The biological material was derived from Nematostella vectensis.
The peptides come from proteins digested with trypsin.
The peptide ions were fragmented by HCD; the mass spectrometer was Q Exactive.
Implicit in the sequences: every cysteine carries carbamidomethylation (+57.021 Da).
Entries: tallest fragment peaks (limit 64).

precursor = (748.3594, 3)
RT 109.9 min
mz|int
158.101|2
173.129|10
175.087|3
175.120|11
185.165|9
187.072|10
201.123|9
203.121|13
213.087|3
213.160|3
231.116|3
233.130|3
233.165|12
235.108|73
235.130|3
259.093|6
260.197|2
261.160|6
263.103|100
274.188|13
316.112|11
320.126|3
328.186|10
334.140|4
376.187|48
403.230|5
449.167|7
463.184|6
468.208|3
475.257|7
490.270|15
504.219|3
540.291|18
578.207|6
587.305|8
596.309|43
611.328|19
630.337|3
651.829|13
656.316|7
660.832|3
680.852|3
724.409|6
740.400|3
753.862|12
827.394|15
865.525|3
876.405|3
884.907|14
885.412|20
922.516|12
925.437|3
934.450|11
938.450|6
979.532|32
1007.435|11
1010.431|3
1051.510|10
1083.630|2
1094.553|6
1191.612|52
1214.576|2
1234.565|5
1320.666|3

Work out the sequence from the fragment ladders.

For the precursor at m/z 748.3594 in charge state 3+, the neutral mass is 2242.056 Da.

y ions read from the C-terminal end; the starting point is water plus a proton (19.018):
y1 175.120: +156.102 = R
y2 274.188: +99.068 = V
y3 403.230: +129.042 = E
y4 540.291: +137.061 = H
y5 611.328: +71.037 = A
y6 724.409: +113.081 = L/I
y8 922.516: +198.107 = a gap that could be P + T
y9 979.532: +57.016 = G
y10 1094.553: +115.021 = D
y11 1191.612: +97.059 = P
y12 1320.666: +129.054 = E
End of the y ladder to MH+: 922.40 = a gap that this step does not resolve

b series (read from the N-terminus; start 1.007, a proton):
b2 263.103: +262.096 = a gap that could be D + F, or M + M
b3 376.187: +113.084 = L/I
b4 475.257: +99.070 = V

Between the cleavages of b 475.257 and y 1320.666, by the precursor mass: 448.15 = a gap that this step does not resolve

These steps get as far as [gap 262.096]LV[gap 448.15]EPDG[gap 198.107]LAHEVR, leaving the gaps open. Leu and Ile weigh the same, so both are written L.

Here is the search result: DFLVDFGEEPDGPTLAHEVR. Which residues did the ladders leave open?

262.096: DF, 262.095 by calculation
448.15: DFGE, 448.159 by calculation
198.107: PT, 198.100 by calculation
Total: 2242.054 Da calculated, 2242.056 Da from the precursor.

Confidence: 99%
Fragment assignments:
y1: 175.120
int LV-CO: 185.165
int GE: 187.072
int PD: 213.087
int LV: 213.160
int FL-CO: 233.165
a2: 235.108
int EE: 259.093
int FL: 261.160
b2: 263.103
y2: 274.188
int GEE: 316.112
int DFG: 320.126
int LVD: 328.186
int FGE: 334.140
b3: 376.187
y3: 403.230
int DFGE: 449.167
int FGEE: 463.184
int PDGPT: 468.208
b4: 475.257
y9++: 490.270
y4: 540.291
y11-H2O++: 587.305
y11++: 596.309
y5: 611.328
y12-H2O++: 651.829
y12++: 660.832
y6: 724.409
y14++: 753.862
y15++: 827.394
y16-NH3++: 876.405
y16++: 884.907
y16++ isotope: 885.412
y8: 922.516
y17-H2O++: 925.437
y17++: 934.450
y9: 979.532
y10: 1094.553
y11: 1191.612
y12: 1320.666